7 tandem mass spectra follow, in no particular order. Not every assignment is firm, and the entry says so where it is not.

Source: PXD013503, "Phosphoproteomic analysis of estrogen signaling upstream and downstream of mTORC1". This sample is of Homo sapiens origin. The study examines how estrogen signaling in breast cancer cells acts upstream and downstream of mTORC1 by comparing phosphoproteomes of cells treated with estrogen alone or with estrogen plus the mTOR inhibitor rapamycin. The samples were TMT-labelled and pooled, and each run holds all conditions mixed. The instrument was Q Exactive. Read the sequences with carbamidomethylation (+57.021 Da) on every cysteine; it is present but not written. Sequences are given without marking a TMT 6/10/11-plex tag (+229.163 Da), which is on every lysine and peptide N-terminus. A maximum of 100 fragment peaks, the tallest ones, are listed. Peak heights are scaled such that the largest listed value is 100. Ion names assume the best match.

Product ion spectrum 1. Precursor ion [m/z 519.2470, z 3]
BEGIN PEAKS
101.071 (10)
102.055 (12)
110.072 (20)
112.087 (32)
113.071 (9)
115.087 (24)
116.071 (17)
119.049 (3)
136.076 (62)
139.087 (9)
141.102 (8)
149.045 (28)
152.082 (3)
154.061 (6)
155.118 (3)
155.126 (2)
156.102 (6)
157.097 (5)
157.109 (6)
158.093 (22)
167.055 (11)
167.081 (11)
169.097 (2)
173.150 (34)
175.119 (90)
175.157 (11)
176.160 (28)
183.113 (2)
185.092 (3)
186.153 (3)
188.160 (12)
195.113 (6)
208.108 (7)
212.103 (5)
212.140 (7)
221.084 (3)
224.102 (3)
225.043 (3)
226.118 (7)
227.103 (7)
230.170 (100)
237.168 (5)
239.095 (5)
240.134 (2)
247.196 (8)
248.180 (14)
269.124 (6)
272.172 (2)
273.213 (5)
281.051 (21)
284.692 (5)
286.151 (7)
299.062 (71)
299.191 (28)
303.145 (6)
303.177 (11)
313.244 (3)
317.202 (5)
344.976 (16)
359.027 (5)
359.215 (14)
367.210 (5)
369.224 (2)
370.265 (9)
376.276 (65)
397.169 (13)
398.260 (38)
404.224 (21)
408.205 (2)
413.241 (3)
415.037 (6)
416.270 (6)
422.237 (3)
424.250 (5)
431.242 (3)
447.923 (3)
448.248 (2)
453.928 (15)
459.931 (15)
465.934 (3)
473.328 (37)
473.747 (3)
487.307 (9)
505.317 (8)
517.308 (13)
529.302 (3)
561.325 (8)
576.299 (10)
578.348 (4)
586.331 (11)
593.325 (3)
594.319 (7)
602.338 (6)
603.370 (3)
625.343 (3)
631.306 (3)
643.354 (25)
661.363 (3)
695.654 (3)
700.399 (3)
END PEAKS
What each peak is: imm(Q) 101.071, imm(R-NH3) 112.087, imm(Y) 136.076, y1-H2O+ 157.109, y1-NH3+ 158.093, y1+ 175.119, tag ion 230.170, y2-NH3+ 286.151, y2+ 303.177, b4-H3PO4++ 359.215, b1+ 397.169, b2-H3PO4+ 398.260, y3+ 404.224, b4++ 408.205, y4+ 517.308, b3-H3PO4+ 561.325, y5-H3PO4+ 586.331, a3+ 631.306, y6-H3PO4+ 643.354
Shortlist:
  S[Phospho]VYRGS[Phospho]LTQR, probability 95%

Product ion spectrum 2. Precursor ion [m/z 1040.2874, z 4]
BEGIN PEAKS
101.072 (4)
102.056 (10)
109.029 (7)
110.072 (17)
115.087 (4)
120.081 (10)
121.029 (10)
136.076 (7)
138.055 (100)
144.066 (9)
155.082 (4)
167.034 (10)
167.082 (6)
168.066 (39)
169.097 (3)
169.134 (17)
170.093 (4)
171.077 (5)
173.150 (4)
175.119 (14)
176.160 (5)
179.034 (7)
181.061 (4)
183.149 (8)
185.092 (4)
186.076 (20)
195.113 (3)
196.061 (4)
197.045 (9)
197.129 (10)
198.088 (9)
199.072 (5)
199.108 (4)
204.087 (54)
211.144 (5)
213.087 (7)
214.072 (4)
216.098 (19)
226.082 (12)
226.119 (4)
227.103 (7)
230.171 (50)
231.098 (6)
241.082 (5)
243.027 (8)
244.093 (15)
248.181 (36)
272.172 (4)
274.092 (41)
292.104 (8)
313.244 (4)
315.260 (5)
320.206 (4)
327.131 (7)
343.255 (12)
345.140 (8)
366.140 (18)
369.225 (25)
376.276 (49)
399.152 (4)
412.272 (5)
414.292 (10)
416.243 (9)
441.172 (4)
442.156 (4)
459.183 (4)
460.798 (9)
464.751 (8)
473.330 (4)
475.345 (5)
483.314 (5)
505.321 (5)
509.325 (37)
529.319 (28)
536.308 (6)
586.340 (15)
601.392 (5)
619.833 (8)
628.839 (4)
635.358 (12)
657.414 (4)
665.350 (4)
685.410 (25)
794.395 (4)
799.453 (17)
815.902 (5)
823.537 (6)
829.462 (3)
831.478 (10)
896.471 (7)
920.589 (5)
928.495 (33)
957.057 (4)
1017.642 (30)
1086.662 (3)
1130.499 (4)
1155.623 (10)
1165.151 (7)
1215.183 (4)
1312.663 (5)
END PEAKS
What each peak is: no ion series assigned
Shortlist: not identified

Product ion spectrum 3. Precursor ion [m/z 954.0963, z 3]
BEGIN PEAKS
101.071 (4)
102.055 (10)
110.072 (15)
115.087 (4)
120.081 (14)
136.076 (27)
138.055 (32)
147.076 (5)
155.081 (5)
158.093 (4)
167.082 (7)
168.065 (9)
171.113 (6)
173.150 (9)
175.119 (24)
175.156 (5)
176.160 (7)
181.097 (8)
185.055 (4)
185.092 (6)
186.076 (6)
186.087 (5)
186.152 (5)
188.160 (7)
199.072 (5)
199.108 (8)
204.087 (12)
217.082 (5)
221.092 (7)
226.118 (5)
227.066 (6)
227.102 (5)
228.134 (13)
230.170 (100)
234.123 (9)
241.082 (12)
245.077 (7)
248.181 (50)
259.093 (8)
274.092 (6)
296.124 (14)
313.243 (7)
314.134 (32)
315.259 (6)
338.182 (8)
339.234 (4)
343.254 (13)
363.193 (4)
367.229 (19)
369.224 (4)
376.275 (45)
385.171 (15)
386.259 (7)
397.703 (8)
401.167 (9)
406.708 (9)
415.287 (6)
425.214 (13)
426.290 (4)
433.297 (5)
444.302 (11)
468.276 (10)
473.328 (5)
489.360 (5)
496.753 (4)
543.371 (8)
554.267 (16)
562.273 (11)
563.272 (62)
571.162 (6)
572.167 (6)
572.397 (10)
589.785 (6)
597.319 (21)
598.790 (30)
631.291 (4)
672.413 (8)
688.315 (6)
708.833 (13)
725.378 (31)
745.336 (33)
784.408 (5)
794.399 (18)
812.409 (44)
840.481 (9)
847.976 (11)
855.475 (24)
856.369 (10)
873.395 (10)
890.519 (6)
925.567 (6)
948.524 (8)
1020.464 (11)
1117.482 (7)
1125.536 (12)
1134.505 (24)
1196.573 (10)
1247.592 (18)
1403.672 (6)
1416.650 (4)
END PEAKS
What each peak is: imm(Q) 101.071, imm(E) 102.055, imm(H) 110.072, imm(F) 120.081, imm(Y) 136.076, y1-NH3+ 158.093, internal SP-H2O 167.082, internal PT-CO 171.113, y1+ 175.119, internal PT-H2O 181.097, internal SP 185.092, internal QG 186.087, internal TD-H2O 199.072, internal PT 199.108, internal TD 217.082, internal YG 221.092, internal IN 228.134, tag ion 230.170, internal PTD-H2O 296.124, internal PTD 314.134, y2+ 338.182, a1+ 339.234, b4++ 363.193, b1+ 367.229, internal PTDA 385.171, b5-H2O++ 397.703, internal SPTD 401.167, b5++ 406.708, y3+ 425.214, b2+ 468.276, b7-H2O++ 496.753, b8-H2O++ 554.267, y4+ 562.273, b8++ 563.272, b9-H2O++ 589.785, b3+ 597.319, b9++ 598.790, y5-H3PO4+ 631.291, y6-H3PO4+ 688.315, b11++ 708.833, b4+ 725.378, y7-H3PO4+ 745.336, a5+ 784.408, b5-H2O+ 794.399, b5+ 812.409, y8-H3PO4+ 873.395, y9-H3PO4+ 1020.464, b8+ 1125.536, y10-H3PO4+ 1134.505, b9+ 1196.573, y11-H3PO4+ 1247.592, y13-H3PO4+ 1403.672, b11+ 1416.650
Shortlist:
  HTEQSPTDAYGVINFQGGS[Phospho]HSYR, probability 98%

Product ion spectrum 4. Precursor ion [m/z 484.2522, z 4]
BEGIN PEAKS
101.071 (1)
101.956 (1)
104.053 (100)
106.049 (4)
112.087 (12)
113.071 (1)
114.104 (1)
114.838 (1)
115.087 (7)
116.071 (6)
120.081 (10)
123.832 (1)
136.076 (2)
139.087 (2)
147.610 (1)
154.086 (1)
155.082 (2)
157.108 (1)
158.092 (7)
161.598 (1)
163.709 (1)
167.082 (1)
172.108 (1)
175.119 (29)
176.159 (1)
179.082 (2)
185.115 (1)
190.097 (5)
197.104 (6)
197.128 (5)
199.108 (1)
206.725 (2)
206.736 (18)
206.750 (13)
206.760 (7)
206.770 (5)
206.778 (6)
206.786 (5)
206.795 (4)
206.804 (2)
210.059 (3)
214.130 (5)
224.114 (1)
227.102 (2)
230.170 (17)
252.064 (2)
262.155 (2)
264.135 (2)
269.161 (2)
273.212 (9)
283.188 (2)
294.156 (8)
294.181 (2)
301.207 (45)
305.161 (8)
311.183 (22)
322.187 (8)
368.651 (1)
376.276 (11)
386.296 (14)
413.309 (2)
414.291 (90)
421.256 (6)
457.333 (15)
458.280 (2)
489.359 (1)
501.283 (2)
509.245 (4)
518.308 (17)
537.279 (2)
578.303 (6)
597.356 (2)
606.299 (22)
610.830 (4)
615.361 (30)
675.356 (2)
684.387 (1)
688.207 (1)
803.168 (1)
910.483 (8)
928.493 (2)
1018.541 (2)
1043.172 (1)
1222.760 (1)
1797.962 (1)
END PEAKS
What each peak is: imm(M) 104.053, imm(R-NH3) 112.087, imm(F) 120.081, internal PG 155.082, y1-H2O+ 157.108, y1-NH3+ 158.092, y2++ 161.598, y1+ 175.119, internal PV 197.128, internal PE-CO 199.108, internal GR 214.130, internal PE 227.102, tag ion 230.170, a1+ 273.212, internal PPV 294.181, b1+ 301.207, y2-NH3+ 305.161, internal PGR 311.183, y2+ 322.187, a2+ 386.296, b2+ 414.291, y3+ 421.256, a3+ 457.333, y4-NH3+ 501.283, y4+ 518.308, internal PGRPE 537.279, y11-H3PO4++ 610.830, y5+ 615.361, y6-H3PO4+ 684.387, y8-H3PO4+ 910.483
Shortlist:
  ALAMPGRPES[Phospho]PPVFR, probability 99%

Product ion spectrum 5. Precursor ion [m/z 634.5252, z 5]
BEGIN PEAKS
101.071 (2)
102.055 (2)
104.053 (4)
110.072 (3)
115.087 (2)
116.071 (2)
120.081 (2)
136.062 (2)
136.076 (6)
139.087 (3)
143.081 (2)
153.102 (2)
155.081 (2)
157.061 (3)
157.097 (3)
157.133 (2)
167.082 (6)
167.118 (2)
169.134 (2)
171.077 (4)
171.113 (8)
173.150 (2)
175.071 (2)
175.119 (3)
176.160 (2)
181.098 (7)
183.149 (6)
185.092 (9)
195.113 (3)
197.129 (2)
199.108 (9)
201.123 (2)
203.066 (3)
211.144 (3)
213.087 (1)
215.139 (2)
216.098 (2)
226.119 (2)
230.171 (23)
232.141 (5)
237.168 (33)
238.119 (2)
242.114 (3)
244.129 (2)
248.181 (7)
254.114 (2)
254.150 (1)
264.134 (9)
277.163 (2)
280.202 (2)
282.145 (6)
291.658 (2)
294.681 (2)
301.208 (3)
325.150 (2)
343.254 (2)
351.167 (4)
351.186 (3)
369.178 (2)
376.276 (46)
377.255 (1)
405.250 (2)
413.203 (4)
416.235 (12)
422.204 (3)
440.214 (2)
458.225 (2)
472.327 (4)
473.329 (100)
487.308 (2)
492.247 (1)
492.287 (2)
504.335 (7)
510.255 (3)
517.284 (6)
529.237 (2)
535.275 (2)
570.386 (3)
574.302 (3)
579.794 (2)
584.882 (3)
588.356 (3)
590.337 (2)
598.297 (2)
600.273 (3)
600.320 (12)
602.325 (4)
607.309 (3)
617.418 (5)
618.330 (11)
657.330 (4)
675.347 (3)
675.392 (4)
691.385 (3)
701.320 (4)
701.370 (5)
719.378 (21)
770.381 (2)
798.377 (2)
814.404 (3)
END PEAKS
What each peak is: no ion series assigned
Shortlist: unknown

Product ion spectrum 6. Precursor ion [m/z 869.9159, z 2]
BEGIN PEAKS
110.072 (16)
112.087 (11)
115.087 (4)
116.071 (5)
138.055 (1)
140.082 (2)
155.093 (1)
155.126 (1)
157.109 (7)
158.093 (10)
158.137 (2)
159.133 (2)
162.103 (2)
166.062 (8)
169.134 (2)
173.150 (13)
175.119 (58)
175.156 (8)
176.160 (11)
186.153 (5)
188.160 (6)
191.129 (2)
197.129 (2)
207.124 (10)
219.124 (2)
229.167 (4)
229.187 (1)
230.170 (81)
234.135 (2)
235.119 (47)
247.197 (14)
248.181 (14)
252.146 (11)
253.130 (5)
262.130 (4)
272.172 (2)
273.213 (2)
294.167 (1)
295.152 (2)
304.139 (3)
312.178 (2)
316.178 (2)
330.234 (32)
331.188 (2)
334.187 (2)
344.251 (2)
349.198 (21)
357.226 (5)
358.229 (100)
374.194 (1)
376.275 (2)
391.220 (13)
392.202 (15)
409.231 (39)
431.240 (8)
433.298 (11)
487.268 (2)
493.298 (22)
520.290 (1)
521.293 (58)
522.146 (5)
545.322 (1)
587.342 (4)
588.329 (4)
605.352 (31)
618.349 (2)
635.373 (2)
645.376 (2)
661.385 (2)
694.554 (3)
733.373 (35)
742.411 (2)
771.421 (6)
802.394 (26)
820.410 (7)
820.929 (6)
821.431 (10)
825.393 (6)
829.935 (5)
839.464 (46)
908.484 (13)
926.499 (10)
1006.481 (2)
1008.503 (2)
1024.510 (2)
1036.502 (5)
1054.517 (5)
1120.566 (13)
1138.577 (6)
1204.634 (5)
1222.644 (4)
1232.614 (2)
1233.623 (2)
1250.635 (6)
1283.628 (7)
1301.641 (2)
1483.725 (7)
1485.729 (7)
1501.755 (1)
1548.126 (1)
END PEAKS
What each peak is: imm(H) 110.072, imm(R-NH3) 112.087, y1-H2O+ 157.109, y1-NH3+ 158.093, internal PV-CO 169.134, y1+ 175.119, internal PV 197.129, internal PH-CO 207.124, tag ion 230.170, internal PH 235.119, y2-H2O+ 294.167, y2-NH3+ 295.152, y2+ 312.178, a1+ 330.234, internal HPV 334.187, b1+ 358.229, y3-H2O+ 391.220, y3-NH3+ 392.202, y3+ 409.231, internal PHPV 431.240, a2+ 493.298, b2+ 521.293, y5-NH3+ 588.329, y5+ 605.352, b3+ 618.349, b4+ 733.373, y6+ 742.411, b5-H3PO4+ 802.394, parent-H3PO4++ 820.929, parent-H3PO4++ iso1 821.431, y7+ 839.464, y8-H3PO4+ 908.484, b7-H3PO4+ 1036.502, y10-H3PO4+ 1120.566, y11-H3PO4+ 1283.628
Shortlist:
  QYPDS[Phospho]PHPVPHR, probability 99%

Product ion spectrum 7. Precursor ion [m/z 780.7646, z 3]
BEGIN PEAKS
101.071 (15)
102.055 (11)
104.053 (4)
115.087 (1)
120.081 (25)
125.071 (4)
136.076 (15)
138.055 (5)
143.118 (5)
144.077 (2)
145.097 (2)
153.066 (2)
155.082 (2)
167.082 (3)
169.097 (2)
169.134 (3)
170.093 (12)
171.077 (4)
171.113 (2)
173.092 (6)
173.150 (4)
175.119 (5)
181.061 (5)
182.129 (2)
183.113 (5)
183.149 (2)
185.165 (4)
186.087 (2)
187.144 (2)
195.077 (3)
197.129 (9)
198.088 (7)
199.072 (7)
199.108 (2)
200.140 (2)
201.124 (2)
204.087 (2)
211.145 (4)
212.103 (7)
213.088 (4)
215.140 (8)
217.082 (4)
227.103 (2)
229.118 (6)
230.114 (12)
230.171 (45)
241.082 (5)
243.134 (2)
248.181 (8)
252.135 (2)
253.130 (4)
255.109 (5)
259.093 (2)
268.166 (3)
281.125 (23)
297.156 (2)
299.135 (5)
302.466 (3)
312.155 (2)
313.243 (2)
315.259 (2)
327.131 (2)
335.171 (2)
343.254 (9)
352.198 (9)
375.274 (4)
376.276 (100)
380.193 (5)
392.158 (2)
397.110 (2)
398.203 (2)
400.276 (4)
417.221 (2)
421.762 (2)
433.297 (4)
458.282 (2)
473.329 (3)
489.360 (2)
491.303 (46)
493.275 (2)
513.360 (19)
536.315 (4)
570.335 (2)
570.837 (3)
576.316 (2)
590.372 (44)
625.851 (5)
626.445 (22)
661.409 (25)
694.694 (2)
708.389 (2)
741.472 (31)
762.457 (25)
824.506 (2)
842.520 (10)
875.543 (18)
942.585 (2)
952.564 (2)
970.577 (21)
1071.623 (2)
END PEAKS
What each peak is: imm(Q) 101.071, internal GL-CO 143.118, internal TA-CO 145.097, internal TA-H2O 155.082, internal GL 171.113, internal TA 173.092, internal LT-CO 187.144, internal LT-H2O 197.129, internal DT-H2O 199.072, internal LD-CO 201.124, internal TQ-H2O 212.103, internal LT 215.140, internal DT 217.082, internal LD 229.118, internal TQ 230.114, tag ion 230.171, a1+ 315.259, b1+ 343.254, y1+ 376.276, internal QTS[Phospho] 397.110, b2+ 400.276, y2+ 491.303, b3+ 513.360, y3+ 590.372, b4+ 626.445, y4+ 661.409, b5+ 741.472, y5+ 762.457, b6-H2O+ 824.506, b6+ 842.520, y6+ 875.543, a7+ 942.585, b7-H2O+ 952.564, b7+ 970.577, b8+ 1071.623
Shortlist:
  LGLLDTQTS[Phospho]QVLTAVDK, probability 98%